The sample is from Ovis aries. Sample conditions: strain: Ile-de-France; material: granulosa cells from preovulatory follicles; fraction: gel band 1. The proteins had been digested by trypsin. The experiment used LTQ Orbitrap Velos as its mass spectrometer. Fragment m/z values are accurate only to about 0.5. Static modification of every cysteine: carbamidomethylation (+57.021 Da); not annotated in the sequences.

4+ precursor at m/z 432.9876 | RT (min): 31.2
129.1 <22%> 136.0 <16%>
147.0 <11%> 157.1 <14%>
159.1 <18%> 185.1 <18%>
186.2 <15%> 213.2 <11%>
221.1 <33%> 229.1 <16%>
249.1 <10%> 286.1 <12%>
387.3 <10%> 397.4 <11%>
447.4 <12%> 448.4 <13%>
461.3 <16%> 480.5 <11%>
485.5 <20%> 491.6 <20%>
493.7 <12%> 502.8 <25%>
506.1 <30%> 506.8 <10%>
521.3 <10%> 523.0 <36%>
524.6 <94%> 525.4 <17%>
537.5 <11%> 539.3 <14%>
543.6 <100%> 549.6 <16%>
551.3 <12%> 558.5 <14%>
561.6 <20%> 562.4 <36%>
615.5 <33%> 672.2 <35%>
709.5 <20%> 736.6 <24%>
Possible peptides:
* TGVELGKPTHFTVNTK (secure)
Mods: none
Monoisotopic mass: 1727.9206 Da
Matched intensity: 56%
Bonds covered: 10 of 15
Neutral mass: 1727.921 Da
Peak annotations: 129.1 -> y1-18 | 147.0 -> y1 | 159.1 -> b2 | 387.3 -> b4 | 461.3 -> y4 | 491.6 -> y13^3 | 523.0 -> y9^2 | 524.6 -> y14^3 | 539.3 -> b6-18 | 543.6 -> y15^3 | 562.4 -> y5 | 615.5 -> y11^2 | 672.2 -> y12^2 | 709.5 -> y6 | 736.6 -> y13^2